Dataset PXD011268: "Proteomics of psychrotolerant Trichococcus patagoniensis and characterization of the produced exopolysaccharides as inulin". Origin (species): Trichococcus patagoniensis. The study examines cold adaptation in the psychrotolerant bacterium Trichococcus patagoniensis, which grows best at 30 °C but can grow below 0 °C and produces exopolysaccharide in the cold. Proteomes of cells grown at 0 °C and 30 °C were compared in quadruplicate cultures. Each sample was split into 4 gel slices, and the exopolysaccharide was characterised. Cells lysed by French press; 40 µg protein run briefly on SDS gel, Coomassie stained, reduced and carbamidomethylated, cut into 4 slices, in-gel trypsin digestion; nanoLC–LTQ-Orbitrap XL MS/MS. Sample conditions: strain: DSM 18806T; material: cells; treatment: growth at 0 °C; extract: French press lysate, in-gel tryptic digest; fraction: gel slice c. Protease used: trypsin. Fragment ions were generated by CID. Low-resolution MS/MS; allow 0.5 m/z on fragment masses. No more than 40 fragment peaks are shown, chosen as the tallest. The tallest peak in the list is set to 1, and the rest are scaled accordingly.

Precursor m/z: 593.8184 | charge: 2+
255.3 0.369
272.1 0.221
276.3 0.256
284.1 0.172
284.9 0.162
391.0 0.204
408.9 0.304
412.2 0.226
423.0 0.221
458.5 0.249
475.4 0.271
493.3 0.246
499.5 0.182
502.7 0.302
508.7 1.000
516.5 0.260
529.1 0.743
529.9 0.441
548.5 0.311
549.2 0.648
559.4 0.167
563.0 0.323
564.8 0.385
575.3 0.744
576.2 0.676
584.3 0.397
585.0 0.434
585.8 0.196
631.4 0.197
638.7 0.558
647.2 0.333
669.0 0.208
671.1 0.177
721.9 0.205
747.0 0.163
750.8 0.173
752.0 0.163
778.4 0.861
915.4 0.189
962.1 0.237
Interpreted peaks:
516.5 → y4
631.4 → y5 +D
778.4 → y6 +F
915.4 → y7 +H
458.5 → y7^2+
508.7 → y8^2+ +T
272.1 → b3 +AVT
671.1 → b6 +HFD
391.0 → b4-18
585.0 → precursor-18^2+
Sequence: AVTHFDVIER (0.98)
Modified residues: none
Calculated mass: 1185.6142 Da
Intensity explained: 28%
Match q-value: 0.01
Protein's organism: Trichococcus patagoniensis
Measured neutral mass: 1185.622 Da
Residues the ladder does not order: A1-V2, V7-R10